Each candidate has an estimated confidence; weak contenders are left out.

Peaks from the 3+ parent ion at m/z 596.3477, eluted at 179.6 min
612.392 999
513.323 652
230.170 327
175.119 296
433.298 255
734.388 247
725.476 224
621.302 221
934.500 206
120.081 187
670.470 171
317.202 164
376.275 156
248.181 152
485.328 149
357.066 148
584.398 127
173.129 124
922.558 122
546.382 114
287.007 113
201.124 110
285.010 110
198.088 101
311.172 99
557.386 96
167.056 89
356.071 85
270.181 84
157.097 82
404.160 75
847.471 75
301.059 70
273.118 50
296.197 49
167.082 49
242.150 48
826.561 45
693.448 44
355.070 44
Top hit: (+229.16)-SPVVLQSILSLMDR 99%
PTMs: a TMT 6/10/11-plex tag on the N-terminus | Calculated monoisotopic mass: 1786.0225 Da | Mass error: -0.7 ppm | Bonds covered: 9 of 13 | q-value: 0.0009 | Species: Homo sapiens | Observed mass: 1786.021 Da | Order not shown by the fragments: P2-V3, S10-D13
Ions assigned:
- 173.129: int(SI-CO)
- 175.119: y1
- 201.124: int(SI)
- 230.170: cleaved tag
- 242.150: int(LQ)
- 273.118: y2-NH3
- 296.197: int(PVV)
- 317.202: b1
- 404.160: y3-NH3
- 485.328: a3
- 513.323: b3
- 584.398: a4
- 612.392: b4
- 621.302: y5
- 725.476: b5
- 734.388: y6
- 847.471: y7
- 922.558: b7-H2O
- 934.500: y8

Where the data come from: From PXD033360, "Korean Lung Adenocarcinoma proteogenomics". Organism of origin: Homo sapiens. Recorded for this sample: material: lung tissue; clinical group: never-smoker lung adenocarcinoma without EGFR or ALK alteration; extract: tryptic peptides, high-pH reversed-phase fraction, global proteome; fraction: 6. The sample was digested using trypsin. Instrument: Q Exactive, HCD.